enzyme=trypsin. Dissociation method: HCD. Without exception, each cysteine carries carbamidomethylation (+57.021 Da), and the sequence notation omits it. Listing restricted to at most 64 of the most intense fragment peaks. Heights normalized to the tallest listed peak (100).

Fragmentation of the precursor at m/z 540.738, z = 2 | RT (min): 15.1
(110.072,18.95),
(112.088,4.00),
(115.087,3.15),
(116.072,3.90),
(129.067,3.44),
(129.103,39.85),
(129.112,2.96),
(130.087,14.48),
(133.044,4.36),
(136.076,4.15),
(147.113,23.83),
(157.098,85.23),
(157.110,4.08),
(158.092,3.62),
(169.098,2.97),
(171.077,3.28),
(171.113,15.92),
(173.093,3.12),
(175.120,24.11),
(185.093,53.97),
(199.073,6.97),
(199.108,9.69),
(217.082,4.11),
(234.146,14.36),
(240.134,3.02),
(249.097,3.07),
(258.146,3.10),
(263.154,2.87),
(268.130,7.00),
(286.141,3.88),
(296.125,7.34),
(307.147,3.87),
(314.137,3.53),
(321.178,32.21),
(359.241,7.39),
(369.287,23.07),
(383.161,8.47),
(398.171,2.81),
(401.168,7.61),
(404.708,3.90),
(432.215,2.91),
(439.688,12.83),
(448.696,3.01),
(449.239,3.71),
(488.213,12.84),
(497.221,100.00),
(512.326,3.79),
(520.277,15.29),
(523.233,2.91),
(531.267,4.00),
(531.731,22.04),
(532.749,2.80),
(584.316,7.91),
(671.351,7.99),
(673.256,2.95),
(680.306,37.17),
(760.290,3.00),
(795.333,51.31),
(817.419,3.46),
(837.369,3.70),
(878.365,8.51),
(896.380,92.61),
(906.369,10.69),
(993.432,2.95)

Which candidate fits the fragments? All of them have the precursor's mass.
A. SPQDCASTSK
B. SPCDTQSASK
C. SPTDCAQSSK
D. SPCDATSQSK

C fits best.

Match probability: 0.99
Fragment matches: 147.11 y1 +K | 234.15 y2 +S | 321.18 y3 +S | 449.24 y4 +Q | 520.28 y5 +A | 680.31 y6 +C | 795.33 y7 +D | 398.17 y7++ | 896.38 y8 +T | 448.70 y8++ | 993.43 y9 +P | 497.22 y9++ | 185.09 b2 +SP | 286.14 b3 +T | 401.17 b4 +D | 760.29 b7 +CAQ | 129.10 y1-H2O | 130.09 y1-NH3 | 432.22 y4-NH3 | 878.37 y8-H2O | 439.69 y8-H2O++ | 488.21 y9-H2O++ | 268.13 b3-H2O | 383.16 b4-H2O | 157.10 a2 | 258.15 a3 | 531.73 parent-H2O++ | 171.11 internal-PT-CO | 199.07 internal-TD-H2O | 199.11 internal-PT | 217.08 internal-TD | 296.13 internal-PTD-H2O | 314.14 internal-PTD | 133.04 immonium C(cam)